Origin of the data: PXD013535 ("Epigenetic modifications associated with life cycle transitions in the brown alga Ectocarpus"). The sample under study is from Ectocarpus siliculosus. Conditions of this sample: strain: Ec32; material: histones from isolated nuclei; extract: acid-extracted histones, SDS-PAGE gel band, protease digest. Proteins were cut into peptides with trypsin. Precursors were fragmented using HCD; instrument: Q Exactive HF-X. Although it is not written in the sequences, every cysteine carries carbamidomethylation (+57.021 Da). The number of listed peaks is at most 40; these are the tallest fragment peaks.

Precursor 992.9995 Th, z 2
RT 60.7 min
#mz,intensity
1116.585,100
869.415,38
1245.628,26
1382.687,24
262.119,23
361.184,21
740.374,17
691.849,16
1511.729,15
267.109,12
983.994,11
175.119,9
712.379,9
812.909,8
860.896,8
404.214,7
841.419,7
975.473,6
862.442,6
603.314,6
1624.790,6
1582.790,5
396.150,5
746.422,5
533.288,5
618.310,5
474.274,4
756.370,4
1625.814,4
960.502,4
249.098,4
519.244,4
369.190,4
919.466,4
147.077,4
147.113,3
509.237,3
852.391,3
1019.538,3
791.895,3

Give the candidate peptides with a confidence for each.
FNVLEHEPCINTAVSVR
How sure: confident, 99%
Also possible: n/a

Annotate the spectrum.
175.119 [y1]; 249.098 [internal-EH-H2O]; 262.119 [b2]; 267.109 [internal-EH]; 361.184 [b3]; 396.150 [internal-EHE]; 474.274 [b4]; 509.237 [internal-LEHE]; 603.314 [b5]; 691.849 [y12++]; 712.379 [a6]; 740.374 [b6]; 746.422 [y7]; 756.370 [y13++]; 841.419 [a7]; 852.391 [b7-NH3]; 862.442 [y15++]; 869.415 [b7]; 919.466 [y16++]; 983.994 [prec-H2O++]; 1019.538 [y9]; 1116.585 [y10]; 1245.628 [y11]; 1382.687 [y12]; 1511.729 [y13]; 1624.790 [b14]

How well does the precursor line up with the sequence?
Expected m/z 992.9991; deviation +0.4 ppm.

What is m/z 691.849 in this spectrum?
For m/z 691.849, the assignment is y12++: the last 12 residues (HEPCINTAVSVR), charge 2+.

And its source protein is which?
Small ribosomal subunit protein uS17 (Esi_0002_0268, D7FQB6), residues 169 to 185.